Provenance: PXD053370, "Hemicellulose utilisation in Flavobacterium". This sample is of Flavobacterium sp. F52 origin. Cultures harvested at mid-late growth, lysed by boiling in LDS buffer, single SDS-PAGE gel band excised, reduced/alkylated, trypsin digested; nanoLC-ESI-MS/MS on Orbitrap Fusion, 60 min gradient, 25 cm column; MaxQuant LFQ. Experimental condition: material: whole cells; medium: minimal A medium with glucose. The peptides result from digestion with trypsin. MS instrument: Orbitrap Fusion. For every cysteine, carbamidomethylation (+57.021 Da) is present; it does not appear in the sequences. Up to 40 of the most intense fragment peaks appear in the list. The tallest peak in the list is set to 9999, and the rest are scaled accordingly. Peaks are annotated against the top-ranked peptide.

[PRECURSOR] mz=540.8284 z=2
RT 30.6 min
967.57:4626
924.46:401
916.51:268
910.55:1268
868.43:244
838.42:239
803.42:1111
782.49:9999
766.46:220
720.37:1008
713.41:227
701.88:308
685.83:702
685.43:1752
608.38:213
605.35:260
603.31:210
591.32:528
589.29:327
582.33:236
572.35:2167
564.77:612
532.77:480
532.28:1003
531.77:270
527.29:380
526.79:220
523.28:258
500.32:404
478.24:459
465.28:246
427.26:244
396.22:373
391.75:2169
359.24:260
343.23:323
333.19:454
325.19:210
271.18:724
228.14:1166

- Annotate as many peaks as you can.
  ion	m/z
y3 +ALR	359.24
y5 +NV	572.35
y6 +L	685.43
y7 +P	782.49
y7++	391.75
y8++ +A	427.26
y9 +G	910.55
y10 +G	967.57
b3 +IGG	228.14
b5 +AP	396.22
y2-NH3	271.18
b7-H2O	605.35
internal PLN	325.19
internal PLNVAL	608.38

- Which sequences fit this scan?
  {"IGGAPLNVALR": "99%"}

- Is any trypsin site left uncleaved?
  No, none.

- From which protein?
  Sugar kinase, ribokinase (NU08_2723, A0A444VXS4, Flavobacterium anhuiense), residues 26 to 36 (not unique: other genes encoding it, 2).